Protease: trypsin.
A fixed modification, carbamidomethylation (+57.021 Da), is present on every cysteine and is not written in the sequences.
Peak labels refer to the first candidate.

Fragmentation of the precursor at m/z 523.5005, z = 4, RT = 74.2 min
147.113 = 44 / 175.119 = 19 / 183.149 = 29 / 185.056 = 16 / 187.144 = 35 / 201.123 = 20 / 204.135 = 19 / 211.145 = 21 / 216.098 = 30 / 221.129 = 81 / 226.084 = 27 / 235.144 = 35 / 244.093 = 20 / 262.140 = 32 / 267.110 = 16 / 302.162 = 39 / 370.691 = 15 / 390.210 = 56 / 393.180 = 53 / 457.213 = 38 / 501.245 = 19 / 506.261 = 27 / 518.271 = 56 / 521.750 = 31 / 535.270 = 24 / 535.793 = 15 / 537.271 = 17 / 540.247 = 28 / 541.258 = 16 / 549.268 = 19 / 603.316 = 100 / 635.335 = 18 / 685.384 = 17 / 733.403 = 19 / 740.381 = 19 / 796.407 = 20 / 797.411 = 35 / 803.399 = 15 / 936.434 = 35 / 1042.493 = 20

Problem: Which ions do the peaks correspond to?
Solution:
* 147.113 = y(1)+
* 262.140 = y(2)+
* 393.180 = y(3)+
* 506.261 = y(4)+
* 603.316 = y(5)+
* 302.162 = y(5)++
* 740.381 = y(6)+
* 370.691 = y(6)++
* 549.268 = y(9)++
* 244.093 = b(2)+
* 226.084 = b(2)-H2O+
* 216.098 = a(2)+
* 457.213 = internal PLMD

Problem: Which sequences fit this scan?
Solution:
#1 NEEENHKLDIEHPLMDK, near certain, 99%

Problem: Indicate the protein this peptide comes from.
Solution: ATP-binding protein (BB413_01760, A0A2A6XG04, Helicobacter pylori), residues 268 to 284 (shared; other genes: 19).

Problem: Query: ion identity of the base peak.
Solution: It is y(5)+ at m/z 603.316: the last 5 residues (PLMDK), charge 1+.